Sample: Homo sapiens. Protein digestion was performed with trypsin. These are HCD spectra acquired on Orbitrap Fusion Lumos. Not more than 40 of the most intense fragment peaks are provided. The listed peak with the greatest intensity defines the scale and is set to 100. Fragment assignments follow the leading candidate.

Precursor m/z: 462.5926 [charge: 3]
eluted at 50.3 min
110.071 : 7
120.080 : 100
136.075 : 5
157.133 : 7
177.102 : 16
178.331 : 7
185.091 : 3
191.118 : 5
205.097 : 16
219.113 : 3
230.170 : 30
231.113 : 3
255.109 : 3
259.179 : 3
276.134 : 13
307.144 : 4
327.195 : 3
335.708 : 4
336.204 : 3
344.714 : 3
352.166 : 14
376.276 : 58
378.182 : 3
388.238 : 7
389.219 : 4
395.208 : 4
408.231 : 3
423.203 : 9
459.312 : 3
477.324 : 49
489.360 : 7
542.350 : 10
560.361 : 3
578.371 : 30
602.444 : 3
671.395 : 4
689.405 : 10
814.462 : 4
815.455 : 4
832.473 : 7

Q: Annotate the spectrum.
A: 376.276 y_1 | 477.324 y_2 | 578.371 y_3 | 205.097 b_2 | 352.166 b_3 | 423.203 b_4 | 459.312 y_2-H2O | 560.361 y_3-H2O | 689.405 y_4-NH3 | 344.714 y_4-H2O++ | 832.473 y_6-H2O | 177.102 a_2 | 395.208 a_4 | 191.118 internal-FA-CO | 219.113 internal-FA | 276.134 internal-GFA | 389.219 internal-GFAI | 120.080 imm(F) | 230.170 cleaved tag

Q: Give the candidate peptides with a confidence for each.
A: {"FGFAIGSQTTK[TMT6plex]": "99%"}